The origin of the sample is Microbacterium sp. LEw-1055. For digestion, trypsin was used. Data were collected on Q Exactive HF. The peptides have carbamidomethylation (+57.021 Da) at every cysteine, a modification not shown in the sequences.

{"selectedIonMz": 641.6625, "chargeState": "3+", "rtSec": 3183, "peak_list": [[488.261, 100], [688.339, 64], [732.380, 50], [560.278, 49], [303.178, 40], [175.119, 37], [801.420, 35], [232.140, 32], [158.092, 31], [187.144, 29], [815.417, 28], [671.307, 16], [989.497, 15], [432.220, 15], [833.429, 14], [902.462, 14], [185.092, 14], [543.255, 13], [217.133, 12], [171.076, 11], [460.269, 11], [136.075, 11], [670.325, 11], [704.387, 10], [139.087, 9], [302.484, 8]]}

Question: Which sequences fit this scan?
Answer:
- RPYAPFTTSTLQQEAGR (99%)

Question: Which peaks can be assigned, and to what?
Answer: {"488.261": "b4", "688.339": "y6", "732.380": "b6", "560.278": "y5", "303.178": "y3", "175.119": "y1", "801.420": "y7", "232.140": "y2", "158.092": "y1-NH3", "815.417": "b7-H2O", "671.307": "y6-NH3", "989.497": "y9", "432.220": "y4", "833.429": "b7", "902.462": "y8", "543.255": "y5-NH3", "460.269": "a4", "136.075": "imm Y", "670.325": "y6-H2O", "704.387": "a6"}